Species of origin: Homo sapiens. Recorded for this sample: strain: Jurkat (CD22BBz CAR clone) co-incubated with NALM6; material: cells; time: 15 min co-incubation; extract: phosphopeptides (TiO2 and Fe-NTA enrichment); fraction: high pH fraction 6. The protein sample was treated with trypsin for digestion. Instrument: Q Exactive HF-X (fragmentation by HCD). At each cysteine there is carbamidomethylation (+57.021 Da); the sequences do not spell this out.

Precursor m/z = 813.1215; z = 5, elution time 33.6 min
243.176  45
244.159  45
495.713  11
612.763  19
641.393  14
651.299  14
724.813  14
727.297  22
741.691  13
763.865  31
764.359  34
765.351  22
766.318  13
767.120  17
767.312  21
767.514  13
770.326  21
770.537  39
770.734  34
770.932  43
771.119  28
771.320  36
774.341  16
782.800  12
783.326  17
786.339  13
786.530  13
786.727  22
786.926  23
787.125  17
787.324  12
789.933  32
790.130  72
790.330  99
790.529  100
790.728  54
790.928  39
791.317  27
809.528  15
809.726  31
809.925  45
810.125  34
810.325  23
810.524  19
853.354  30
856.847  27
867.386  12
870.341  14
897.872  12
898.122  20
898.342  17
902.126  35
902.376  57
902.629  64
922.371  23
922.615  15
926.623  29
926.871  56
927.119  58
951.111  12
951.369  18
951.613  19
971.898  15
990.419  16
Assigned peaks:
b2-H2O+ 243.176
b2-NH3+ 244.159
y8++ 495.713
y10++ 612.763
y5+ 651.299
y12++ 727.297
y6+ 766.318
y13++ 791.317
precursor-H2O^5 809.528
precursor-NH3^5 809.726
precursor-NH3^5 isotope 809.925
precursor-NH3^5 2nd isotope 810.125
precursor-NH3^5 3rd isotope 810.325
y7+ 853.354
y14++ 856.847
b21+++ 870.341
y16++ 971.898
y8+ 990.419
Candidates, best first:
- QK[Label:2H(4)]PES[Phospho]DDDS[Phospho]DR[Label:13C(6)]ENK[Label:2H(4)]GEDTEMQNDSFHSDSHMDR[Label:13C(6)] 0.80
- QK[Label:2H(4)]PESDDDS[Phospho]DR[Label:13C(6)]ENK[Label:2H(4)]GEDT[Phospho]EMQNDSFHSDSHMDR[Label:13C(6)] 0.05
Protein: Protein IWS1 homolog (IWS1, Q96ST2)
Taxon: Homo sapiens
Neutral mass: 4060.571 Da